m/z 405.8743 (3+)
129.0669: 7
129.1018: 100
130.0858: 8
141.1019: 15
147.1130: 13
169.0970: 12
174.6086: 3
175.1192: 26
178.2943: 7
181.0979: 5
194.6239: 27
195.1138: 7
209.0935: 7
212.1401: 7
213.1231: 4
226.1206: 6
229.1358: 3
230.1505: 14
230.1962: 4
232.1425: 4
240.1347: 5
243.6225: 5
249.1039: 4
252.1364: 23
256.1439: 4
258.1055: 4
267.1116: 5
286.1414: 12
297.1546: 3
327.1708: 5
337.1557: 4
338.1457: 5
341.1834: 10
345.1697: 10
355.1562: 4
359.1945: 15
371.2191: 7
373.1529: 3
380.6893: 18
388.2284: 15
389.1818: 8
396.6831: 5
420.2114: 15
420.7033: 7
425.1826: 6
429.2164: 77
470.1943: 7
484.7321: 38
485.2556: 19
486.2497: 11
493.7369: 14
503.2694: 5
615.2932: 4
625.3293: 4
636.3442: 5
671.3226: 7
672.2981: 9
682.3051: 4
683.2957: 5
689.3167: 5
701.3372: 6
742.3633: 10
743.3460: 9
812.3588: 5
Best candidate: TKEPAGEN[Deamidated]GRR
Match confidence: 98%
PTMs: deamidation on N8
Precursor mass error: +0.6 ppm
Matched intensity: 56%
Backbone bonds with an ion: 7 of 10
Source protein: NADPH--cytochrome P450 reductase (Por, P37040)
Protein positions: 496-506
Residues whose order the peaks leave open: T1-K2, G6-E7, G9-R10
Ions assigned: 175.1192 y1 | 194.6239 y3^2 | 503.2694 y4 | 252.1364 y4^2 | 345.1697 y6^2 | 380.6893 y7^2 | 429.2164 y8^2 | 493.7369 y9^2 | 230.1505 b2 | 359.1945 b3 | 371.2191 y3-NH3 | 485.2556 y4-H2O | 243.6225 y4-NH3^2 | 671.3226 y6-H2O | 742.3633 y7-H2O | 743.3460 y7-NH3 | 420.2114 y8-H2O^2 | 420.7033 y8-NH3^2 | 484.7321 y9-H2O^2 | 212.1401 b2-H2O | 213.1231 b2-NH3 | 341.1834 b3-H2O | 129.0669 AG internal | 141.1019 PA-CO internal | 169.0970 PA internal | 226.1206 PAG internal

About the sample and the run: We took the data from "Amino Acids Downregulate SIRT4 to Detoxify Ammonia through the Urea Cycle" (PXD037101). This one is from Mus musculus. Recorded for this sample: material: liver; extract: carbamyl-lysine peptide immunoenrichment. Digested with trypsin. Spectra were recorded on Orbitrap Fusion Lumos using HCD fragmentation.